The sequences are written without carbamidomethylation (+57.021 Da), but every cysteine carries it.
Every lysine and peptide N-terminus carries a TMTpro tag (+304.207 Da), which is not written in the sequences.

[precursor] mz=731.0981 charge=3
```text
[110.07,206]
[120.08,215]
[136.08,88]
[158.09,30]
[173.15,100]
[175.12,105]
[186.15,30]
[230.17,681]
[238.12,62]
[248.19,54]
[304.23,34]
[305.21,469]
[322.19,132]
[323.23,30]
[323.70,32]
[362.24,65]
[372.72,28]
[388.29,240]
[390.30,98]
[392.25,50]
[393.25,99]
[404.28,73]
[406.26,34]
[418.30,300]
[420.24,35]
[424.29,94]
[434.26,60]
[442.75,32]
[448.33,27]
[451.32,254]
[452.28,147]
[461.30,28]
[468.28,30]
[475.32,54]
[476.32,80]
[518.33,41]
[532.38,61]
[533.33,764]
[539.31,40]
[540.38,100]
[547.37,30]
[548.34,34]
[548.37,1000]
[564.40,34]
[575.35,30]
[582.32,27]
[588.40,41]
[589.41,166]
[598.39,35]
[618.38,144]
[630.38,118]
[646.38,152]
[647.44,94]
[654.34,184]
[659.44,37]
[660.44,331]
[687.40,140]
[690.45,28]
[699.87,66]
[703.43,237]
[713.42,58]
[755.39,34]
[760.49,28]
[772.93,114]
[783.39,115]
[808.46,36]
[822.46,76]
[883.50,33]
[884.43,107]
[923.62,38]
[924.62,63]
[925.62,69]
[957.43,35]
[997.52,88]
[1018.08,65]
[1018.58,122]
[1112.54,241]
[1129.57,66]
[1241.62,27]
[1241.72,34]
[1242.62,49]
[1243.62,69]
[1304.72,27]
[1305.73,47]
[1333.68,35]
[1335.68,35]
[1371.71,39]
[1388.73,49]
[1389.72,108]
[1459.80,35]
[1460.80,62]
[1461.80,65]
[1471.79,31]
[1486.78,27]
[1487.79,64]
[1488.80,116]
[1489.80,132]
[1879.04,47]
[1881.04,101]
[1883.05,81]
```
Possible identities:
* FSDETLDKVPK (0.99)
Molecular formula: C81[13C]21H166N16[15N]6O29; Theoretical neutral mass: 2190.2718 Da; Precursor error: +0.3 ppm; Cleavages seen: 10 of 10; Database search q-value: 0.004; Protein: Spondin-1 (SPON1, Q9HCB6); Species: Homo sapiens
Ion assignments: F immonium 120.08, tag ion 305.21, a1 424.29, y1 451.32, b1 452.28, b2 539.31, y4²⁺ 540.38, y2 548.37, y3 647.44, b3 654.34, a4 755.39, internal LDKV 760.49, b8²⁺ 772.93, b4 783.39, b9²⁺ 822.46, b5 884.43, b6 997.52, b7 1112.54

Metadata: Organism of origin: Homo sapiens. Proteins were cut into peptides with trypsin. The fragmentation method was HCD, and the measurements were made on Orbitrap Exploris 480.